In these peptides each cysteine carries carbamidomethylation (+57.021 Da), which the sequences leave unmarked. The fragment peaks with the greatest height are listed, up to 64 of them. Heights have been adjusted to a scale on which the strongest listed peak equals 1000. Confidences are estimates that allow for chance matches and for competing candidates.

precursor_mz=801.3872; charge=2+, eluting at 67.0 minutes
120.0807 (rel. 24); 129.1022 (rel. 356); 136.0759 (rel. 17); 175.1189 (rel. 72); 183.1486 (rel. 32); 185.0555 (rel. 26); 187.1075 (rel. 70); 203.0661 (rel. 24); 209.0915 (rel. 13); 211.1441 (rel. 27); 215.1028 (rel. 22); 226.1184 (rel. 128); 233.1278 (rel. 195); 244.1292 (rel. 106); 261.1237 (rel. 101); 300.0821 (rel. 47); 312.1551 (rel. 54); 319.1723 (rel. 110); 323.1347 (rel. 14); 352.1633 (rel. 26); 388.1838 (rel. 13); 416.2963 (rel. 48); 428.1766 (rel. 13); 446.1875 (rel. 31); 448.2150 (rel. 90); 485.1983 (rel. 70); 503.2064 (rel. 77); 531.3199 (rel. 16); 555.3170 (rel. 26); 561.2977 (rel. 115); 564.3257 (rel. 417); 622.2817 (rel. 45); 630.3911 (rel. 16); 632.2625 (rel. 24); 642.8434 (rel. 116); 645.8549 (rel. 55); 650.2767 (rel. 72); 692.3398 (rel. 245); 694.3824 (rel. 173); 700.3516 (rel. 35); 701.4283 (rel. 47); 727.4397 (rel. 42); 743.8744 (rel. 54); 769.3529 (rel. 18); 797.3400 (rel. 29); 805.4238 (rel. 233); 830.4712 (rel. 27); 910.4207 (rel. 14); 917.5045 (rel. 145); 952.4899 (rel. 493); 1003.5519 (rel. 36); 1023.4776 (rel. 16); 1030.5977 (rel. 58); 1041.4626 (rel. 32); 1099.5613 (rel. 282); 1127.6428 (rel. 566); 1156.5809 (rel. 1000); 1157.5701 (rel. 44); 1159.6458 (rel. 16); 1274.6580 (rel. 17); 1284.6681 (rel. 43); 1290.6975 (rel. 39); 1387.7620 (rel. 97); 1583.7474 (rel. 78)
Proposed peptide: DSDKGFFLMIEGSR
Confidence: firm, 99%
Formula: C70H108N18O23S; Calculated mass: 1600.7555 Da; Mass error: +2.7 ppm; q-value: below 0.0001; Organism: Sordaria macrospora; Precursor neutral mass: 1600.760 Da
Fragment annotation: y1 = 175.1189, y3 = 319.1723, y4 = 448.2150, y5 = 561.2977, y6 = 692.3398, y7 = 805.4238, y8 = 952.4899, y9 = 1099.5613, y10 = 1156.5809, y11 = 1284.6681, y11++ = 642.8434, y12++ = 700.3516, y13++ = 743.8744, b2 = 203.0661, b4 = 446.1875, b5 = 503.2064, b6 = 650.2767, b7 = 797.3400, b8 = 910.4207, b9 = 1041.4626, b2-H2O = 185.0555, b3-H2O = 300.0821, b4-H2O = 428.1766, b5-H2O = 485.1983, b6-H2O = 632.2625, a6 = 622.2817, a7 = 769.3529, internal DK = 244.1292, internal GFF = 352.1633, internal SDKG = 388.1838, imm. F = 120.0807
Probably mixed in: DVPYPLSEAVDKLR, 2+, precursor 801.43. Ions: b2 = 215.1028, b3 = 312.1551, y3 = 416.2963, y5 = 630.3911, y6 = 701.4283, y7 = 830.4712, y8 = 917.5045, y10 = 1127.6428, y11 = 1290.6975, y12 = 1387.7620

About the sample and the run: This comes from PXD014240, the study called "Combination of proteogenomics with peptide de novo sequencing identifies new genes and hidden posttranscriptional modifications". Species sampled: Sordaria macrospora. Proteins were proteolysed with trypsin.